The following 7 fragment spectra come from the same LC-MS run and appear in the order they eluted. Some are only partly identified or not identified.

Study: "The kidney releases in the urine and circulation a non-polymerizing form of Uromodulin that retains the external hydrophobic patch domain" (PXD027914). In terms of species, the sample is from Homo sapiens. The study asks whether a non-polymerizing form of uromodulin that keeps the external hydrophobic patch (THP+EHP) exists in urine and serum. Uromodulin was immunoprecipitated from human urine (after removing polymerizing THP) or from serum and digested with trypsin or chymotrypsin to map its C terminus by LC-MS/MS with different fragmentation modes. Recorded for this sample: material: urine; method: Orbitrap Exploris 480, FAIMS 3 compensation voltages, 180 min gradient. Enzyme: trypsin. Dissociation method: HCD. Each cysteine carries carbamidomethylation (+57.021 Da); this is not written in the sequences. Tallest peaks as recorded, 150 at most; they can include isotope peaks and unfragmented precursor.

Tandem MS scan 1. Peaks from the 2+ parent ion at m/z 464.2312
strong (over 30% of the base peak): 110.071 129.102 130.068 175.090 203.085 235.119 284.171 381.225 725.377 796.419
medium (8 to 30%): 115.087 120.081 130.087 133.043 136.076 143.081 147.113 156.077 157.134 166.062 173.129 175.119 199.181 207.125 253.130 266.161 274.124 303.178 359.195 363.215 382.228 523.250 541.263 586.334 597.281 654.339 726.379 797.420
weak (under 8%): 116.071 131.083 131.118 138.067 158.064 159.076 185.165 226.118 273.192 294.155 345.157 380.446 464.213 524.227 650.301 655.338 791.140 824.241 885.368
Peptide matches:
1. MAALCPHK (confident)
Elemental formula: C39H66N12O10S2
Error: +1.3 ppm
Protein: Monocyte differentiation antigen CD14 (CD14, P08571)
Fragment matches: Imm-H at 110.071 | internal AA-CO at 115.087 | y1-H2O at 129.102 | y1-NH3 at 130.087 | Imm-C(cam) at 133.043 | internal AA at 143.081 | y1 at 147.113 | a2 at 175.090 | b2 at 203.085 | internal PH-CO at 207.125 | internal PH at 235.119 | y2-H2O at 266.161 | b3 at 274.124 | y2 at 284.171 | internal ALC at 345.157 | y3-H2O at 363.215 | y3 at 381.225 | y3 iso1 at 382.228 | y4-NH3 at 524.227 | y5 at 654.339 | y5 iso1 at 655.338 | y6 at 725.377 | y6 iso1 at 726.379 | y7 at 796.419 | y7 iso1 at 797.420

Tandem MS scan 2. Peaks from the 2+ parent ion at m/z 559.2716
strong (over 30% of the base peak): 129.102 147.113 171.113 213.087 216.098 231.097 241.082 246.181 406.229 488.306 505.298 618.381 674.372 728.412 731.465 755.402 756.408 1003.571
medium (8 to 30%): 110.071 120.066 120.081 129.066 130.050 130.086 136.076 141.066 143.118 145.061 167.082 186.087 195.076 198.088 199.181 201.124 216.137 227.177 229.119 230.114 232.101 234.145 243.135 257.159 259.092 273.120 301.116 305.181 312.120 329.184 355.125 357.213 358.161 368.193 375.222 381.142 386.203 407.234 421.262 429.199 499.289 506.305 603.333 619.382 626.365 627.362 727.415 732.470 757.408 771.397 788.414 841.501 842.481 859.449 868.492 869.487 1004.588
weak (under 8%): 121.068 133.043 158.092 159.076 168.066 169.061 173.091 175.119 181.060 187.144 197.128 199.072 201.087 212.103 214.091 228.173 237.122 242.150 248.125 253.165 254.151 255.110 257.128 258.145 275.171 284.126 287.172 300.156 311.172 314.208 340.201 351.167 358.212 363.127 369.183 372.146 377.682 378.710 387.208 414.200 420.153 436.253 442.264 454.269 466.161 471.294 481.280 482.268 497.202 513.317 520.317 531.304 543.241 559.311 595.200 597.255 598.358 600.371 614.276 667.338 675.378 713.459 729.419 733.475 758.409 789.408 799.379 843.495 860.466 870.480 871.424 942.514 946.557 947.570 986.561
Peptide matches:
1. EEANADLEVK (confident)
Elemental formula: C46H76N12O20
Error: -1.1 ppm
Fragment matches: y1-H2O at 129.102 | y1-NH3 at 130.086 | y1 at 147.113 | a2 at 231.097 | a2 iso1 at 232.101 | b2-H2O at 241.082 | y2 at 246.181 | b2 at 259.092 | internal ADL at 300.156 | internal NAD at 301.116 | b3-H2O at 312.120 | y3-H2O at 357.213 | internal DLE at 358.161 | y3 at 375.222 | internal NADL at 414.200 | internal ADLE at 429.199 | y4 at 488.306 | b5-H2O at 497.202 | y5 at 603.333 | y6 at 674.372 | y6 iso1 at 675.378 | y7 at 788.414 | y8 at 859.449

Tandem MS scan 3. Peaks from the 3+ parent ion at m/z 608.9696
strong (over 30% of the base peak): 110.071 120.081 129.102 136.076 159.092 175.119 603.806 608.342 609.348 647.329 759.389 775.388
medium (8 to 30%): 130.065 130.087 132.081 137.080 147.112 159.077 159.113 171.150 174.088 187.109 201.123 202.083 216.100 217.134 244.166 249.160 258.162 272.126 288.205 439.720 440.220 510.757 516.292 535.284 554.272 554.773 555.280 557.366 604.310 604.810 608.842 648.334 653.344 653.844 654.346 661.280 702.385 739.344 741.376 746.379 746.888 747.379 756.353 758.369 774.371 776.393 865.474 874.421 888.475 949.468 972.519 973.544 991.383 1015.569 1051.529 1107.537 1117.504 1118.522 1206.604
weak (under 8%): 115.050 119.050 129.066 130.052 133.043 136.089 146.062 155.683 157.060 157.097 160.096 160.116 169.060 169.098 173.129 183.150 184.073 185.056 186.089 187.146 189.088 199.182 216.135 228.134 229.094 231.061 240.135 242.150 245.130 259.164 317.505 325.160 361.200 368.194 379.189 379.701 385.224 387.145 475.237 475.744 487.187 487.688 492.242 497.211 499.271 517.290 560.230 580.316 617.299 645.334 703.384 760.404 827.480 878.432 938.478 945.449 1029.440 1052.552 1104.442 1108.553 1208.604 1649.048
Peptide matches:
1. DN[Deamidated]SKNTLYLQMNNLR (fairly confident)
Elemental formula: C76H125N23O27S
Error: +1.8 ppm
Protein: Probable non-functional immunoglobulin heavy variable 3-38 (IGHV3-38, A0A0C4DH36)
Fragment matches: Imm-Y at 136.076 | Imm-Y iso1 at 137.080 | y1 at 175.119 | b2 at 231.061 | y2 at 288.205 | y3-NH3 at 385.224 | internal NTLY at 492.242 | y4 at 516.292 | b5 at 560.230 | y5 at 647.329 | y5 iso1 at 648.334 | b6 at 661.280 | b7-H2O at 756.353 | y6-NH3 at 758.369 | b7 at 774.371 | y6 at 775.388 | y6 iso1 at 776.393 | y7 at 888.475 | y8 at 1051.529

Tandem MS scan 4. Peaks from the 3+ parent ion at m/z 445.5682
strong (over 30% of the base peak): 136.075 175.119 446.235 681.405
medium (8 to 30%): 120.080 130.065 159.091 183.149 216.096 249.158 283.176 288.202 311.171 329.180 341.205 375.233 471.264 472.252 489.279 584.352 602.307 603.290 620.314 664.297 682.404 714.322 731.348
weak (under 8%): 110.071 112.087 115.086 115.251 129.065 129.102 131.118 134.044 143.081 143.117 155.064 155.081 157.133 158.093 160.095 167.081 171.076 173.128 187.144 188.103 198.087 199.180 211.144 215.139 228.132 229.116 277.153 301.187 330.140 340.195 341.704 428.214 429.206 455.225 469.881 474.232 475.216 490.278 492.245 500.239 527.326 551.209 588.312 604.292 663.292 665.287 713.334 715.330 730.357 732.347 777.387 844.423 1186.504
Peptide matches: no reliable match

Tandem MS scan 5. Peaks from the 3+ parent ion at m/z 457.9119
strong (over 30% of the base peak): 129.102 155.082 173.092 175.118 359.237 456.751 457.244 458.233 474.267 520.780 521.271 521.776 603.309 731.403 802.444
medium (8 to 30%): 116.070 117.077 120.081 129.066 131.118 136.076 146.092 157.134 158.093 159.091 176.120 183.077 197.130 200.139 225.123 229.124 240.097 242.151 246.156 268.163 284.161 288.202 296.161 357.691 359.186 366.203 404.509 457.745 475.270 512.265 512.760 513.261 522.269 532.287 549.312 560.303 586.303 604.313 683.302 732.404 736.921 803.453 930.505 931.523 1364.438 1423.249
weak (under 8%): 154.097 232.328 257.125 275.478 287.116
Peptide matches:
1. EALQQAKEDLAR (confident)
Elemental formula: C57H98N18O21
Error: -1.1 ppm
Protein: Keratin, type II cytoskeletal 2 epidermal (KRT2, P35908)
Fragment matches: y1-NH3 at 158.093 | a2 at 173.092 | y1 at 175.118 | y1 iso1 at 176.120 | b2-H2O at 183.077 | internal AK at 200.139 | y4-NH3^2+ at 229.124 | internal LQ at 242.151 | y2 at 246.156 | internal QQ at 257.125 | b3-H2O at 296.161 | y6-NH3^2+ at 357.691 | y3 at 359.237 | y6^2+ at 366.203 | internal QAKE at 457.244 | y4 at 474.267 | y4 iso1 at 475.270 | y9-H2O^2+ at 520.780 | y9-NH3^2+ at 521.271 | y9-NH3^2+ iso1 at 521.776 | y5 at 603.309 | y5 iso1 at 604.313 | y6 at 731.403 | y6 iso1 at 732.404 | y7 at 802.444 | y7 iso1 at 803.453 | y8 at 930.505

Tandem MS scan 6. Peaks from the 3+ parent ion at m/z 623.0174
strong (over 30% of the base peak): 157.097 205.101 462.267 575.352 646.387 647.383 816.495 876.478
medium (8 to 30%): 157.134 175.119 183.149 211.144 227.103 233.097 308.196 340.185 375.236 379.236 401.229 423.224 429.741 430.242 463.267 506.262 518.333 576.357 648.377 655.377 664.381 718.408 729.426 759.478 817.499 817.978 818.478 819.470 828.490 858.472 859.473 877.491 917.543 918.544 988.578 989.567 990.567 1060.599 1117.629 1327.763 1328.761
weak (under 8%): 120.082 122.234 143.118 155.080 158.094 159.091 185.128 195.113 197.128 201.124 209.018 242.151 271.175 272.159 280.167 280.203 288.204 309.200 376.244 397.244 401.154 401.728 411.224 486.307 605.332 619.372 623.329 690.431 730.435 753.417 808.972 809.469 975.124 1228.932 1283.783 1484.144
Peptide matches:
1. TMPPLPLEATGLALSSLR (confident)
Elemental formula: C83H143N21O25S
Error: +1.0 ppm
Protein: Monocyte differentiation antigen CD14 (CD14, P08571)
Fragment matches: internal LA-CO at 157.134 | y1-NH3 at 158.094 | y1 at 175.119 | internal PL-CO at 183.149 | internal LA at 185.128 | internal PP at 195.113 | internal LS at 201.124 | a2 at 205.101 | internal PL at 211.144 | b2 at 233.097 | internal GLA at 242.151 | y2-NH3 at 271.175 | internal TGL at 272.159 | y2 at 288.204 | internal PPL at 308.196 | internal PPL iso1 at 309.200 | internal PLE at 340.185 | y3 at 375.236 | internal PLEA at 411.224 | y4 at 462.267 | y4 iso1 at 463.267 | internal PPLPL at 518.333 | y5 at 575.352 | y5 iso1 at 576.357 | y6 at 646.387 | y13-H2O^2+ at 655.377 | y13^2+ at 664.381 | y7 at 759.478 | y16-H2O^2+ at 808.972 | y16-NH3^2+ at 809.469 | y8 at 816.495 | y8 iso1 at 817.499 | y16^2+ at 817.978 | y16^2+ iso1 at 818.478 | y9 at 917.543 | y9 iso1 at 918.544 | y10 at 988.578 | y11 at 1117.629 | y13 at 1327.763 | y13 iso1 at 1328.761

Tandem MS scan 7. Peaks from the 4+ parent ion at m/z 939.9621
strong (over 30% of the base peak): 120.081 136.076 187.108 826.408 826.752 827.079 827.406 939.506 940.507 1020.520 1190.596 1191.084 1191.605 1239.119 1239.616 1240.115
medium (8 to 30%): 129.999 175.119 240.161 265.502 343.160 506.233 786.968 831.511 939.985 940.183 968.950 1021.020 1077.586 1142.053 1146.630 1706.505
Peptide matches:
1. DVQYFGEIGLGTPPQN[Deamidated]FTVAFDTGSSNLWVPSRR (tentative)
2. DVQYFGEIGLGTPPQ[Deamidated]NFTVAFDTGSSNLWVPSRR (doubtful)
Fragment matches (first sequence): Imm-F at 120.081 | Imm-Y at 136.076 | y1 at 175.119 | a2 at 187.108 | b3 at 343.160 | b4 at 506.233 | y22^3+ at 826.408 | y18^2+ at 1020.520 | y18^2+ iso1 at 1021.020 | y20^2+ at 1142.053 | y21^2+ at 1190.596 | y22^2+ at 1239.119 | y22^2+ iso1 at 1239.616 | y22^2+ iso2 at 1240.115